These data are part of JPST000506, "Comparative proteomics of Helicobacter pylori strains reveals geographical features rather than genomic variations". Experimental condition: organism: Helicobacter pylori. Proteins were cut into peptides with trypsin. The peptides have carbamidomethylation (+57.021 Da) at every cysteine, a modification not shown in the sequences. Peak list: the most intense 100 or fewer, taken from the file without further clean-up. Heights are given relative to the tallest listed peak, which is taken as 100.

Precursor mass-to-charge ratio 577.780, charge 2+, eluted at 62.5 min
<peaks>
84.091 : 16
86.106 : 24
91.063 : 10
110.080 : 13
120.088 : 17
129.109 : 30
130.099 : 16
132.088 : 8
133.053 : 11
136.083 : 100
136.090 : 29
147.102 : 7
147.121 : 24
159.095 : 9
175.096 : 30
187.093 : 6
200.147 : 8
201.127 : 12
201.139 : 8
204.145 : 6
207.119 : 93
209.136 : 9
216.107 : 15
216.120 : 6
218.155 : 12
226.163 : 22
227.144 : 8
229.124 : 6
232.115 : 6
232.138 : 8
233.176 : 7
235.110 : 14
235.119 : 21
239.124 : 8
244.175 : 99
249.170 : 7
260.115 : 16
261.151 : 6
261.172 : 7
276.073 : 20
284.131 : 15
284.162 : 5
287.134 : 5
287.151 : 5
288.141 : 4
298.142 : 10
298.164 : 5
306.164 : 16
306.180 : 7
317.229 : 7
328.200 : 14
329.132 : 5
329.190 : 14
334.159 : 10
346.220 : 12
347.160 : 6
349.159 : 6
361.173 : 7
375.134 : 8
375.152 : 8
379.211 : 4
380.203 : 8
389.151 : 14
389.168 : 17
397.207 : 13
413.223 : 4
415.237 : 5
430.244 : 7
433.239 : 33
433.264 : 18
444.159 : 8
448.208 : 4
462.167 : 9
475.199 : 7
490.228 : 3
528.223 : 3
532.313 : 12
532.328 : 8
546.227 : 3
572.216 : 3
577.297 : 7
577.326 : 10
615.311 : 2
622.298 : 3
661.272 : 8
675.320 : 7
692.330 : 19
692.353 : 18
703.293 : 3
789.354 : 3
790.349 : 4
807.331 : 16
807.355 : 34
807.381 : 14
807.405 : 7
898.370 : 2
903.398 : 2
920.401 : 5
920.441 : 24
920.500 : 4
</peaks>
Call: AYLDCVSQAK
Estimated probability: 90%
Monoisotopic mass: 1153.5438 Da
Share of listed intensity explained: 12%
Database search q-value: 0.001
Neutral mass: 1153.545 Da
Order not shown by the fragments: A1-Y2, S7-K10
Peaks accounted for: {"235.11": "b2", "415.24": "y4-H2O", "433.24": "y4", "532.31": "y5", "675.32": "y6-NH3", "692.33": "y6", "789.35": "y7-H2O", "790.35": "y7-NH3", "807.36": "y7", "920.44": "y8"}